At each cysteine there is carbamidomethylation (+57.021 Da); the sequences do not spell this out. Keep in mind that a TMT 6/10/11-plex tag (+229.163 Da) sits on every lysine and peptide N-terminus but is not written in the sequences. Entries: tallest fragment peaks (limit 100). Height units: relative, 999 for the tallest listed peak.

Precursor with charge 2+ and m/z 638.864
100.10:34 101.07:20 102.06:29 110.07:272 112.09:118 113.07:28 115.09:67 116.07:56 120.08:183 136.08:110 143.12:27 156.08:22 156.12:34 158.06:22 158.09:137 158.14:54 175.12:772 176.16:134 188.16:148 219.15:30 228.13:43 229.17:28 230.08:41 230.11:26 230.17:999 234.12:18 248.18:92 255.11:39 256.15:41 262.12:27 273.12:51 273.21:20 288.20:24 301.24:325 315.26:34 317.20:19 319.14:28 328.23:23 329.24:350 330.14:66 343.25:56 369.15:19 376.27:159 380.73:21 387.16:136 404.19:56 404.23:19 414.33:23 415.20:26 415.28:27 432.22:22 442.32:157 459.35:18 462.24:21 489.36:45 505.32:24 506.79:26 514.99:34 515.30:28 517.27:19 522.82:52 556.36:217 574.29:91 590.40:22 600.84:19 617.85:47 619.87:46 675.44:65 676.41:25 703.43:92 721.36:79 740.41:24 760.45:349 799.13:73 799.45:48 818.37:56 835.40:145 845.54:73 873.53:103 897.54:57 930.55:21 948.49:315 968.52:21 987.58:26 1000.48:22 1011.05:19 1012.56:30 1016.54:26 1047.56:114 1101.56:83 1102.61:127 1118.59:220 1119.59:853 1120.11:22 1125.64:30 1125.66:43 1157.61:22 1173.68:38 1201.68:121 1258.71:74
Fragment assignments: 112.09 (Imm-R-17) | 120.08 (Imm-F) | 158.09 (y1-17) | 175.12 (y1) | 228.13 (int. LN) | 230.08 (int. GGD) | 230.17 (cleaved tag) | 234.12 (int. NF-28) | 262.12 (int. NF) | 273.12 (y2-17) | 301.24 (a1) | 319.14 (int. NFG) | 329.24 (b1) | 330.14 (y3-17) | 387.16 (y4-17) | 404.19 (y4) | 414.33 (a2) | 432.22 (int. LNFG) | 442.32 (b2) | 517.27 (y5) | 556.36 (b3) | 574.29 (y6) | 675.44 (a4) | 703.43 (b4) | 721.36 (y7) | 760.45 (b5) | 818.37 (y8-17) | 835.40 (y8) | 845.54 (a6) | 873.53 (b6) | 930.55 (b7) | 948.49 (y9) | 987.58 (b8) | 1102.61 (b9)
Ranked matches:
1. VLNFGIGGDR: confident, 99%
Molecular formula: C54[13C]4H94N15[15N]O16
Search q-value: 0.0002
Protein match: SGNH hydrolase-type esterase domain-containing protein (NEMVEDRAFT_v1g200840, A7RR23)
Location: 64-73
Measured neutral mass: 1275.713 Da
Order not fixed by the main ion series: none

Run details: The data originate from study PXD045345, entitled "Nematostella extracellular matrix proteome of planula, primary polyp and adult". Sample origin: Nematostella vectensis. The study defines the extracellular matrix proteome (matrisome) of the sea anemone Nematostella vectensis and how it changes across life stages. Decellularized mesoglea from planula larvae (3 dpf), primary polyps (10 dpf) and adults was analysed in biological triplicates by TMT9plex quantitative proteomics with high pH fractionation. The sample: material: decellularized mesoglea (extracellular matrix). The enzyme used for digestion was trypsin. Spectra from Q Exactive.